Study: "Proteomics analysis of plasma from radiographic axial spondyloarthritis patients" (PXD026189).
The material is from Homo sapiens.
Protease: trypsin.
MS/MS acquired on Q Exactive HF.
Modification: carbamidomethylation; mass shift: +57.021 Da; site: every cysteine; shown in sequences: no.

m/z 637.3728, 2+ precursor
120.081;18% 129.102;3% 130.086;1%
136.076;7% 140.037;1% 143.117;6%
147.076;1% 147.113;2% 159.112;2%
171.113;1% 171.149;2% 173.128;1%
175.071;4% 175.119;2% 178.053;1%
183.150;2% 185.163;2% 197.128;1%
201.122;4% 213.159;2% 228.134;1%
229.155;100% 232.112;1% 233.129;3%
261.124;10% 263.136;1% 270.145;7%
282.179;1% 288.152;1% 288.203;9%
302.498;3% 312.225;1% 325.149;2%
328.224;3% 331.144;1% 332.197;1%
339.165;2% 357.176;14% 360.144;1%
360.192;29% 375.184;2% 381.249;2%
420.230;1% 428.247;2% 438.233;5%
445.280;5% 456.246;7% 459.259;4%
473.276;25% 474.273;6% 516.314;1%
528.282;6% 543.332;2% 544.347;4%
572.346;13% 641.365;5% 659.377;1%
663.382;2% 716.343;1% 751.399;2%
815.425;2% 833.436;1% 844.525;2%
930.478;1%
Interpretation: SSLSVPYVIVPL
Estimated confidence: almost certain
Alternatives: -
Modified residues: none
Chemical formula: C61H100N12O17
Calculated mass: 1272.7329 Da
Mass error: -1.5 ppm
Bonds covered: 6 of 11
Observed mass: 1272.731 Da
Specificity: one end was not made by the enzyme
Order taken from the database: V5-V8, P11-L12
Assigned peaks:
120.081;18%[?] 129.102;3%[?] 130.086;1%[?]
136.076;7%[imm. Y] 140.037;1%[?] 143.117;6%[?]
147.076;1%[a2] 147.113;2%[?] 159.112;2%[?]
171.113;1%[?] 171.149;2%[?] 173.128;1%[int. SL-CO]
175.071;4%[b2] 175.119;2%[?] 178.053;1%[?]
183.150;2%[?] 185.163;2%[int. VI-CO] 197.128;1%[int. VP]
201.122;4%[int. SL] 213.159;2%[int. VI] 228.134;1%[?]
229.155;100%[y2] 232.112;1%[?] 233.129;3%[int. PY-CO]
261.124;10%[int. PY] 263.136;1%[int. YV] 270.145;7%[b3-H2O]
282.179;1%[?] 288.152;1%[b3] 288.203;9%[?]
302.498;3%[?] 312.225;1%[int. VIV] 325.149;2%[?]
328.224;3%[y3] 331.144;1%[?] 332.197;1%[?]
339.165;2%[?] 357.176;14%[b4-H2O] 360.144;1%[?]
360.192;29%[int. VPY] 375.184;2%[b4] 381.249;2%[?]
420.230;1%[?] 428.247;2%[?] 438.233;5%[?]
445.280;5%[?] 456.246;7%[b5-H2O] 459.259;4%[int. VPYV]
473.276;25%[int. PYVI] 474.273;6%[?] 516.314;1%[?]
528.282;6%[?] 543.332;2%[?] 544.347;4%[?]
572.346;13%[int. PYVIV] 641.365;5%[?] 659.377;1%[?]
663.382;2%[?] 716.343;1%[?] 751.399;2%[?]
815.425;2%[b8-H2O] 833.436;1%[b8] 844.525;2%[?]
930.478;1%[?]